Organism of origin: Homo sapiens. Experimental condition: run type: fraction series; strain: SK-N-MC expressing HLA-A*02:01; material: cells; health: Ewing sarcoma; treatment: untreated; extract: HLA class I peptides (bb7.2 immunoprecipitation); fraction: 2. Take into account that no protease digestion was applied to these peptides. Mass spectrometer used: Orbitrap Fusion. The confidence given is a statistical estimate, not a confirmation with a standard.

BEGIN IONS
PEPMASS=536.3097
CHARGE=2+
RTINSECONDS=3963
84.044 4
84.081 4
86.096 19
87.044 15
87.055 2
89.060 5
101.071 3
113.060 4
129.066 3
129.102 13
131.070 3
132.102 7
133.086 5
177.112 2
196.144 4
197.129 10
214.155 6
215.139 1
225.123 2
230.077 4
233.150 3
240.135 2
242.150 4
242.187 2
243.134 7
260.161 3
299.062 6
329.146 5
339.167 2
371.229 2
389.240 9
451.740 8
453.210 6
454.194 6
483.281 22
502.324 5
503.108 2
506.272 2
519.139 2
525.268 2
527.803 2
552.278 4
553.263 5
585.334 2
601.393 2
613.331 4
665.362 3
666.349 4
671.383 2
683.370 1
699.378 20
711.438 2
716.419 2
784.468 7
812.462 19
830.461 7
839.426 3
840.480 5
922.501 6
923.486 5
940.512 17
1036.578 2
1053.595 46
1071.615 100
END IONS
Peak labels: imm(E-18) at 84.04, imm(K-17) at 84.08, imm(L/I) at 86.10, imm(N) at 87.06, a1 at 101.07, y1 at 132.10, a2 at 214.16, b2-17 at 225.12, b2 at 242.15, y2-18 at 243.13, internal NDV at 329.15, b3-17 at 339.17, y3-18 at 371.23, y3 at 389.24, b4-18 at 453.21, b4-17 at 454.19, y4 at 502.32, b5-18 at 552.28, b5-17 at 553.26, y5 at 601.39, b6-18 at 665.36, b6-17 at 666.35, b6 at 683.37, y6 at 716.42, y7 at 830.46, b8-18 at 922.50, b8-17 at 923.49, b8 at 940.51
First choice: QINDVIKEI, probability 90%
Chemical formula: C47H82N12O16; Monoisotopic mass: 1070.5972 Da; Precursor mass error: +7.2 ppm; Matched intensity: 31%; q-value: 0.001; Protein match: SKA complex subunit 1 (SKA1, Q96BD8); Location: 160-168; Protein's organism: Homo sapiens; Measured neutral mass: 1070.605 Da; Residues the ladder does not order: Q1-I2, K7-E8